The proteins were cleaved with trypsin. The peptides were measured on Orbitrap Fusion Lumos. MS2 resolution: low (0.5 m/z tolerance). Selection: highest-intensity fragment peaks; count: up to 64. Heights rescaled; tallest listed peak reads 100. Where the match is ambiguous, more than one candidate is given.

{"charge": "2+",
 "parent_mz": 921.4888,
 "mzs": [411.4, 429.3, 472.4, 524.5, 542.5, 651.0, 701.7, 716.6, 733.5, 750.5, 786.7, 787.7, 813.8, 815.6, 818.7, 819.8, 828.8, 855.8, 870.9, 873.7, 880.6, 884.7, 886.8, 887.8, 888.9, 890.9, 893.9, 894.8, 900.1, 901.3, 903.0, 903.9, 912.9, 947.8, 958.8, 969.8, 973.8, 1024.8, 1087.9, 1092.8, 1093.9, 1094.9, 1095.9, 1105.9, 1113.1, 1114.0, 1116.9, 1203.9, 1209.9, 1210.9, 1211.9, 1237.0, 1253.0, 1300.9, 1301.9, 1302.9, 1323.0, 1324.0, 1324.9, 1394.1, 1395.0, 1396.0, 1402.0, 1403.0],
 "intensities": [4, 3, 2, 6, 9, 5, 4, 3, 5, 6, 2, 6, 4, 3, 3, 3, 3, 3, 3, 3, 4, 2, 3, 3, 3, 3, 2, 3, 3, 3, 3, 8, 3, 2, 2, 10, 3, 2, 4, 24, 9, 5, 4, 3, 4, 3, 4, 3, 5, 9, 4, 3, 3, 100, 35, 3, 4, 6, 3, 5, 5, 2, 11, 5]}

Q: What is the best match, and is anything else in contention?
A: VIDLTPSFGVM[+15.9949]LTSAFK, 99%

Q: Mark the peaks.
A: y7 at 813.8; y9 +GV at 969.8; y10 +F at 1116.9; y11 +S at 1203.9; y12 +P at 1300.9; y13 +T at 1402.0; y15++ +DL at 815.6; b5 at 542.5; b8 +PSF at 873.7; y8-H2O at 894.8; b5-H2O at 524.5; b8-H2O at 855.8; y12 isotope at 1301.9; y13 isotope at 1403.0

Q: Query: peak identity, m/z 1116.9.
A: That peak, m/z 1116.9, is y10: the last 10 residues (FGVMLTSAFK), charge 1+.